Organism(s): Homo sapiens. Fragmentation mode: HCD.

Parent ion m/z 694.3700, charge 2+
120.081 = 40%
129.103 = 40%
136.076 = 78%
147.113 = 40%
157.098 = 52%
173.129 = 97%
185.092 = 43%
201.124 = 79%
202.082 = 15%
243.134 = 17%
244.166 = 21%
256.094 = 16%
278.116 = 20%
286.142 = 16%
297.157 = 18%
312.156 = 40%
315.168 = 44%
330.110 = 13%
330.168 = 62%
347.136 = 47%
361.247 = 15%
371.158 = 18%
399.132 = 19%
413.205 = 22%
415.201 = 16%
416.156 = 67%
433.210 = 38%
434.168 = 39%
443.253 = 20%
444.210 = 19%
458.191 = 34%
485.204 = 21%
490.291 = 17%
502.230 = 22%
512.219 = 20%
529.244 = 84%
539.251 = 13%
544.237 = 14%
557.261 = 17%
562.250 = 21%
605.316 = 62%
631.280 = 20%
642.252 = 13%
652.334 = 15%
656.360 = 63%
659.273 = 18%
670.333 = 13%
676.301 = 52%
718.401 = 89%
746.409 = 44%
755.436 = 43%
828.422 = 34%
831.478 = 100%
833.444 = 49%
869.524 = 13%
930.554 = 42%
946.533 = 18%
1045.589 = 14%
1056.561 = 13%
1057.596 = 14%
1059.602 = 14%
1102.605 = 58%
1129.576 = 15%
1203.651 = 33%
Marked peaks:
y1-H2O: 129.103
y1: 147.113
a2: 157.098
b2: 185.092
b3: 286.142
y3: 361.247
int PTGD: 371.158
b5: 458.191
y4: 490.291
b6-H2O: 539.251
b6: 557.261
y5: 605.316
b7-H2O: 652.334
b7: 670.333
y6: 718.401
y7: 831.478
y8: 930.554
y9: 1045.589
y10: 1102.605
y11: 1203.651
Likeliest peptide: SPTGDVLLDETLK (confident, 99%)
Precursor error: +0.9 ppm
Backbone bonds with an ion: 10 of 12
Taxon: Homo sapiens
Precursor neutral mass: 1386.725 Da